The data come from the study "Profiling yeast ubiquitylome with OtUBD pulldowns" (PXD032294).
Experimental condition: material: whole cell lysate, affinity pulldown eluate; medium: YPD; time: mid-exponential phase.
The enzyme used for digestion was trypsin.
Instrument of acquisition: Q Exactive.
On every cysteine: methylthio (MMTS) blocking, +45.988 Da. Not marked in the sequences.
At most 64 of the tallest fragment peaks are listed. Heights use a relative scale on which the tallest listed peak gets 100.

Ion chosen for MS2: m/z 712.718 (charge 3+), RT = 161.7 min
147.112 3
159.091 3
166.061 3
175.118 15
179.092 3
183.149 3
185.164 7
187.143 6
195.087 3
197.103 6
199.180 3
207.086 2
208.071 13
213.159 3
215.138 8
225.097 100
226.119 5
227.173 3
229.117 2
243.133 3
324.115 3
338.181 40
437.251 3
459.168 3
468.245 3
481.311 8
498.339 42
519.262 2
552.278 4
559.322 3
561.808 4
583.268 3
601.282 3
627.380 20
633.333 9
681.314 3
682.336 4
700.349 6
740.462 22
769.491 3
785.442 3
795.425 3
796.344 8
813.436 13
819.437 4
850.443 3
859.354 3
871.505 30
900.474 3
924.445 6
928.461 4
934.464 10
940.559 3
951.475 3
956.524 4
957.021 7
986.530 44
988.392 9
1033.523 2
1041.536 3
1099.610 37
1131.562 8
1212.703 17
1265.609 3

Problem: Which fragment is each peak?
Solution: {"175.118": "y1 +R", "498.339": "y4 +PLL", "627.380": "y5 +E", "740.462": "y6 +L", "871.505": "y7 +M", "986.530": "y8 +D", "1099.610": "y9 +L", "1212.703": "y10 +L", "850.443": "y14(2+)", "956.524": "y16(2+) +IV", "225.097": "b2 +SH", "338.181": "b3 +I", "437.251": "b4 +V", "552.278": "b5 +D", "681.314": "b6 +E", "796.344": "b7 +D", "924.445": "b8 +K", "519.262": "b9(2+) +L", "481.311": "y4-17", "207.086": "b2-18", "197.103": "a2", "185.164": "int. IV-28", "199.180": "int. LL-28", "213.159": "int. IV", "215.138": "int. LE-28", "227.173": "int. LL", "229.117": "int. LD", "243.133": "int. LE", "459.168": "int. VDED", "957.021": "y16(2+) iso1"}

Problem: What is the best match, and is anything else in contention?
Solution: SHIVDEDKLLDMLEPLLR
Posterior probability: 0.99

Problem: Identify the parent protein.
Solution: Adenylate kinase isoenzyme 6 homolog FAP7 (FAP7, Q12055), residues 58 to 75.

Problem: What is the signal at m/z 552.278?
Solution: m/z 552.278 is labelled b5, which refers to the first 5 residues (SHIVD), charge 1+.

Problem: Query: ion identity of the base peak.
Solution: For m/z 225.097, the assignment is b2: the first 2 residues (SH), charge 1+.

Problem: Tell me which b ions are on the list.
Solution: b2, b3, b4, b5, b6, b7, b8 and b9.